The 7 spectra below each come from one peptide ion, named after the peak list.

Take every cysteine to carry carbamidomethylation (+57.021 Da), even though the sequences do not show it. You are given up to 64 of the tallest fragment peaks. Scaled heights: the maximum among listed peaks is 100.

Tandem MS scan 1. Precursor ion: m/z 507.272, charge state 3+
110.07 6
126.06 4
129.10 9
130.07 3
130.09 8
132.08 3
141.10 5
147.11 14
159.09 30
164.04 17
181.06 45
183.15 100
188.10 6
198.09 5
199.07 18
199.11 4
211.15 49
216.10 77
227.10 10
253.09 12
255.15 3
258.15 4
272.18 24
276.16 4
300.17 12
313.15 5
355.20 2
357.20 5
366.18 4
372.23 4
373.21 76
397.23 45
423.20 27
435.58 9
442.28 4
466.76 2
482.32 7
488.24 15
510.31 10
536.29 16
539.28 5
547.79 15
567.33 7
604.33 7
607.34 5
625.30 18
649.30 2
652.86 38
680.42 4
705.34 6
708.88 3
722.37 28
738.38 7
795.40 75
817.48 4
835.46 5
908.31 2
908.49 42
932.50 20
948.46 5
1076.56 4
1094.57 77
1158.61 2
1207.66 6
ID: SQPIWIGLHDPQ[+0.9840]K
Reliability: 0.99
Also possible: none
Molecular formula: C70H106N18O20
Annotated peaks: 110.07 -> immonium H, 129.10 -> y1-H2O, 130.09 -> y1-NH3, 147.11 -> y1, 159.09 -> immonium W, 183.15 -> PI-CO internal, 188.10 -> a2, 198.09 -> b2-H2O, 199.07 -> b2-NH3, 199.11 -> PQ[+0.9840]-CO internal, 211.15 -> PI internal, 216.10 -> b2, 227.10 -> PQ[+0.9840] internal, 253.09 -> HD internal, 258.15 -> y2-H2O, 272.18 -> IW-CO internal, 276.16 -> y2, 300.17 -> IW internal, 313.15 -> b3, 355.20 -> y3-H2O, 357.20 -> WIG internal, 366.18 -> LHD internal, 373.21 -> y3, 397.23 -> PIW internal, 423.20 -> GLHD internal, 435.58 -> y11+++, 488.24 -> y4, 510.31 -> PIWI internal, 539.28 -> y9-NH3++, 547.79 -> y9++, 567.33 -> PIWIG internal, 604.33 -> y10++, 625.30 -> y5, 652.86 -> y11++, 680.42 -> PIWIGL internal, 738.38 -> y6, 795.40 -> y7, 908.49 -> y8, 1076.56 -> y9-H2O, 1094.57 -> y9, 1207.66 -> y10

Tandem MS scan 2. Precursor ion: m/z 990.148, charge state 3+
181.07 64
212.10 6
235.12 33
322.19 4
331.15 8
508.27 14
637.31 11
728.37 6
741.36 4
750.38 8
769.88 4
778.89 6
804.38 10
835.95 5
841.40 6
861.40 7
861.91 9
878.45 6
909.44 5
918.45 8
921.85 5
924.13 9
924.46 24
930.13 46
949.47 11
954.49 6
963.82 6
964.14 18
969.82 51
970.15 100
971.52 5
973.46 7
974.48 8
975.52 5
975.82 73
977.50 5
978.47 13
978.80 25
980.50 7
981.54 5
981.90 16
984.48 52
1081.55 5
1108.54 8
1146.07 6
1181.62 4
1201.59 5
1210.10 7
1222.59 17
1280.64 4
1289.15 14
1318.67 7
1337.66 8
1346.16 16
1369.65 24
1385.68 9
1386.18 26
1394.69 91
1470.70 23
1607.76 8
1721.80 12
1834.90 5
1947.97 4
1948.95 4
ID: [+43.0058]-HPNGTQETILLNHTFNETQIEWFR
Reliability: 0.99
Also possible: none
Molecular formula: C132H194N38O41
Annotated peaks: 181.07 -> b1, 212.10 -> PN internal, 322.19 -> y2, 508.27 -> y3, 637.31 -> y4, 741.36 -> b13-NH3++, 750.38 -> y5, 804.38 -> y12++, 861.40 -> y13++, 861.91 -> y13++ isotope, 878.45 -> y6, 909.44 -> y14-NH3++, 930.13 -> y23+++, 974.48 -> y15++, 984.48 -> prec-NH3+++, 1081.55 -> y17++, 1108.54 -> y8, 1146.07 -> y18++, 1201.59 -> y19-NH3++, 1210.10 -> y19++, 1222.59 -> y9, 1280.64 -> y21-NH3++, 1289.15 -> y21++, 1337.66 -> y22-NH3++, 1346.16 -> y22++, 1369.65 -> y10, 1385.68 -> y23-H2O++, 1386.18 -> y23-NH3++, 1394.69 -> y23++, 1470.70 -> y11, 1607.76 -> y12, 1721.80 -> y13, 1834.90 -> y14, 1947.97 -> y15

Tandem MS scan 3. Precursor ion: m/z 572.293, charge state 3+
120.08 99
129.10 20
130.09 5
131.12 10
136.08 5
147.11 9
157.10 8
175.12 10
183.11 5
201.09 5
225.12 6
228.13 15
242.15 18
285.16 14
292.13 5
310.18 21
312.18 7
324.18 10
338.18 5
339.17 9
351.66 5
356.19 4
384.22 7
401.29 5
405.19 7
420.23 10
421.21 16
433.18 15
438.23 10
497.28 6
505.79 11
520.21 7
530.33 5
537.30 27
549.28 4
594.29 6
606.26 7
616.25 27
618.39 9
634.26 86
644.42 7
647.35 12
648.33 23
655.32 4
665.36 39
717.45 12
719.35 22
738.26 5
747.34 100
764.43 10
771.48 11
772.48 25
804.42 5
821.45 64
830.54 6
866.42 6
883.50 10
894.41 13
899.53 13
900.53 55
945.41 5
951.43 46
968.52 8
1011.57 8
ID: [-17.0265]-QSPHSNLFGVQVQYK
Reliability: 0.99
Also possible: none
Molecular formula: C78H115N21O23
Annotated peaks: 120.08 -> immonium F, 129.10 -> y1-H2O, 130.09 -> y1-NH3, 136.08 -> immonium Y, 147.11 -> y1, 157.10 -> GV internal, 228.13 -> NL internal, 285.16 -> GVQ internal, 292.13 -> QY internal, 310.18 -> y2, 356.19 -> QVQ internal, 384.22 -> GVQV internal, 405.19 -> a4, 420.23 -> y3-H2O, 421.21 -> y3-NH3, 433.18 -> b4, 438.23 -> y3, 520.21 -> b5, 537.30 -> y4, 549.28 -> PHSNL internal, 606.26 -> a6, 616.25 -> b6-H2O, 634.26 -> b6, 648.33 -> y5-NH3, 665.36 -> y5, 719.35 -> a7, 747.34 -> b7, 764.43 -> y6, 804.42 -> y7-NH3, 821.45 -> y7, 866.42 -> a8, 894.41 -> b8, 951.43 -> b9, 968.52 -> y8

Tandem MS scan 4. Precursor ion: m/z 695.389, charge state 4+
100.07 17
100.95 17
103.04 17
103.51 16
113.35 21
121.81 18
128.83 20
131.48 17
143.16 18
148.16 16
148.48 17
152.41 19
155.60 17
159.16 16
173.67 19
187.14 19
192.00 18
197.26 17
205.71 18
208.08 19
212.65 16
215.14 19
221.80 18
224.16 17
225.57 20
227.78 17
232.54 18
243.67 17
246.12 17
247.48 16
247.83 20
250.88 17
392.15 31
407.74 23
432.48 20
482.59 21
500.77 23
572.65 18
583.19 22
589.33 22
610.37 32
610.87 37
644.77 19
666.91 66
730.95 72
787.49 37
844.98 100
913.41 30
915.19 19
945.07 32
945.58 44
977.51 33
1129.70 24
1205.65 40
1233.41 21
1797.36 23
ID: VDKFVETASIDIQIIDRPGPPQIVK
Reliability: 0.90
Also possible: none
Molecular formula: C126H208N32O38
Annotated peaks: 589.33 -> b5, 610.37 -> y11++, 666.91 -> y12++, 730.95 -> y13++, 787.49 -> y14++, 844.98 -> y15++, 945.07 -> y17++, 945.58 -> y17++ isotope, 977.51 -> b9

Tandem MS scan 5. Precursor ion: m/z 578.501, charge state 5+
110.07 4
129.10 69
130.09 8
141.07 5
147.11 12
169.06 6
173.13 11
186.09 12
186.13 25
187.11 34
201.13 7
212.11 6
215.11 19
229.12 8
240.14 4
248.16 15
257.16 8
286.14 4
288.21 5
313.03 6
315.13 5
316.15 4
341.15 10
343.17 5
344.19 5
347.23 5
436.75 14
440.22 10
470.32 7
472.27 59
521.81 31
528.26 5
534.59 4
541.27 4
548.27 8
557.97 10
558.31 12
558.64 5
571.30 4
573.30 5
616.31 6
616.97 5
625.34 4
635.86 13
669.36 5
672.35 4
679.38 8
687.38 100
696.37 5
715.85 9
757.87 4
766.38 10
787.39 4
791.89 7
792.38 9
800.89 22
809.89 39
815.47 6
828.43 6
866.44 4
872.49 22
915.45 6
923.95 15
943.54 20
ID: ANEQKKESKEEETSIDVAGKPNEVTK
Reliability: 0.99
Also possible: none
Molecular formula: C120H202N34O48
Annotated peaks: 129.10 -> y1-H2O, 130.09 -> y1-NH3, 147.11 -> y1, 169.06 -> b2-NH3, 173.13 -> SI-CO internal, 186.09 -> b2, 186.13 -> GK internal, 187.11 -> DV-CO internal, 201.13 -> SI internal, 212.11 -> PN internal, 215.11 -> DV internal, 229.12 -> ID internal, 248.16 -> y2, 257.16 -> QK internal, 286.14 -> DVA internal, 315.13 -> b3, 316.15 -> SID internal, 341.15 -> PNE internal, 343.17 -> NEV internal, 344.19 -> y6++, 347.23 -> y3, 436.75 -> y8++, 440.22 -> PNEV internal, 472.27 -> y9++, 521.81 -> y10++, 541.27 -> PNEVT internal, 573.30 -> y5-NH3, 616.31 -> b16+++, 635.86 -> y12++, 669.36 -> y6-H2O, 679.38 -> y13++, 687.38 -> y6, 715.85 -> b12++, 757.87 -> b13-NH3++, 766.38 -> b13++, 800.89 -> b14-H2O++, 809.89 -> b14++, 815.47 -> y7, 828.43 -> b7, 866.44 -> b15++, 872.49 -> y8, 923.95 -> b16++, 943.54 -> y9

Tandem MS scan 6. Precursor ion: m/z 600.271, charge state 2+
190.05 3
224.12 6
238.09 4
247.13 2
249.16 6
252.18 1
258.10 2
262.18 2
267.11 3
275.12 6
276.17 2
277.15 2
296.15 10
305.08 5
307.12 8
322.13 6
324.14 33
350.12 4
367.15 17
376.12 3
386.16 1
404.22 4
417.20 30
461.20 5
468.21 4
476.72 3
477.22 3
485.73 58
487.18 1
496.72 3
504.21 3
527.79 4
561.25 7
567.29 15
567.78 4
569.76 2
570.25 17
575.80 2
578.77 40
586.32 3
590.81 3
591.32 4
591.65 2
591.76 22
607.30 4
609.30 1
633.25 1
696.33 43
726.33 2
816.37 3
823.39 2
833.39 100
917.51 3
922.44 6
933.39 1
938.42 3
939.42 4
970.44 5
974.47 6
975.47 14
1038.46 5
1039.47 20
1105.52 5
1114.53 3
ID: [+43.0058]-WHHEYQTR
Reliability: 0.99
Also possible: none
Molecular formula: C53H70N18O15
Annotated peaks: 247.13 -> HH-CO internal, 267.11 -> HE internal, 275.12 -> HH internal, 276.17 -> y2, 367.15 -> b2, 404.22 -> y3, 417.20 -> y6++, 476.72 -> y7-H2O++, 485.73 -> y7++, 504.21 -> b3, 567.29 -> y4, 591.76 -> prec-NH3++, 633.25 -> b4, 696.33 -> y5, 816.37 -> y6-NH3, 833.39 -> y6, 970.44 -> y7

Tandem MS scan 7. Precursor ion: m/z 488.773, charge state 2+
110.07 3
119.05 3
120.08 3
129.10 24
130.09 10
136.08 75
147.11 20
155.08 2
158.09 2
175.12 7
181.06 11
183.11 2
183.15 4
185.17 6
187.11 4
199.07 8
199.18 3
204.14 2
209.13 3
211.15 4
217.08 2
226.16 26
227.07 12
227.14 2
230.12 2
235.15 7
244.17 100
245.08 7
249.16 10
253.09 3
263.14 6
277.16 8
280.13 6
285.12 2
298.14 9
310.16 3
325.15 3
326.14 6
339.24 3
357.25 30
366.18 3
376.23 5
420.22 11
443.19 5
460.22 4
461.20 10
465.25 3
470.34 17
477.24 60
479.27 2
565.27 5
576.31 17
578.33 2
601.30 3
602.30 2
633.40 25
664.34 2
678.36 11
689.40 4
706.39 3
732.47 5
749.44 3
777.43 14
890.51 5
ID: Q[+0.9840]DVYLLPK
Reliability: 0.99
Also possible: none
Molecular formula: C46H73N9O14
Annotated peaks: 129.10 -> y1-H2O, 130.09 -> y1-NH3, 136.08 -> immonium Y, 147.11 -> y1, 183.15 -> LP-CO internal, 211.15 -> LP internal, 217.08 -> a2, 226.16 -> y2-H2O, 227.07 -> b2-H2O, 227.14 -> y2-NH3, 235.15 -> VY-CO internal, 244.17 -> y2, 245.08 -> b2, 249.16 -> YL-CO internal, 263.14 -> VY internal, 277.16 -> YL internal, 326.14 -> b3-H2O, 339.24 -> y3-H2O, 357.25 -> y3, 376.23 -> VYL internal, 470.34 -> y4, 633.40 -> y5, 732.47 -> y6

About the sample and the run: The sample originates from Homo sapiens. The enzyme used for digestion was trypsin. The fragments were produced by HCD.